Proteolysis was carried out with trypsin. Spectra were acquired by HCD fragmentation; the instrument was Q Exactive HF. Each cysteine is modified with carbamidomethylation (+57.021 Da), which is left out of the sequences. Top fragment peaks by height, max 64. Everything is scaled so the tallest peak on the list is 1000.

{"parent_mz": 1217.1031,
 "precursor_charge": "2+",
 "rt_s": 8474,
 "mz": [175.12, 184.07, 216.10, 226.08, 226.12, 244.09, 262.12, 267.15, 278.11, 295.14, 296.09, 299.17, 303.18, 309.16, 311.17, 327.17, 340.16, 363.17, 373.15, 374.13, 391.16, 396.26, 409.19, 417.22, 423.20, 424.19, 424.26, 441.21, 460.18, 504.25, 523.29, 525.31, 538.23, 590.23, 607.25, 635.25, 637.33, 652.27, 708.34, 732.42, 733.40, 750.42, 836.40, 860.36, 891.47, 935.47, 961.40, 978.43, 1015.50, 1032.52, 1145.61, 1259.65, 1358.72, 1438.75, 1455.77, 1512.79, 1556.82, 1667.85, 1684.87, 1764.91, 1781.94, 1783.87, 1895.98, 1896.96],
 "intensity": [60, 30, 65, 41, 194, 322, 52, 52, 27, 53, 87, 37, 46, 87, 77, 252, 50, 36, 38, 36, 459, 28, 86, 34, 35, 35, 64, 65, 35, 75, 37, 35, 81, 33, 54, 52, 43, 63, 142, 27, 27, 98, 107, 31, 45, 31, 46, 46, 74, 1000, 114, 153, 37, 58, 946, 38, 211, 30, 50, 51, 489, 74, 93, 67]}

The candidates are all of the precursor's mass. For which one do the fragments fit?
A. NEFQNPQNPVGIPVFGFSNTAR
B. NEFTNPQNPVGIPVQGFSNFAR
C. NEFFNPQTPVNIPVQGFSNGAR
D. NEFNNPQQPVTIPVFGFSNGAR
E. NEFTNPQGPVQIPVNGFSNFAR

(C)
b and y ions matched: 3 for A, 3 for B, 22 for C, 7 for D and 3 for E.

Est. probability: 0.99
Peaks accounted for: y1 (175.12); a2 (216.10); b2-H2O (226.08); int. PQ (226.12); b2 (244.09); int. FN (262.12); int. FF-CO (267.15); int. FF (295.14); y3 (303.18); int. PQT-H2O (309.16); int. PVN (311.17); int. PQT (327.17); int. NPQ (340.16); a3 (363.17); b3-H2O (373.15); b3-NH3 (374.13); b3 (391.16); int. FFN (409.19); y4 (417.22); int. EFF (424.19); int. PVNI (424.26); int. NPQT (441.21); y5 (504.25); int. PQTPV (523.29); b4 (538.23); b5-NH3 (635.25); int. PQTPVN (637.33); b5 (652.27); y7 (708.34); y8 (836.40); b7-NH3 (860.36); y17(2+) (891.47); y9 (935.47); b8-NH3 (961.40); b8 (978.43); y10-NH3 (1015.50); y10 (1032.52); y11 (1145.61); y12 (1259.65); y13 (1358.72); y14-NH3 (1438.75); y14 (1455.77); y15 (1556.82); y16-NH3 (1667.85); y16 (1684.87); y17-NH3 (1764.91); y17 (1781.94); y18 (1895.98)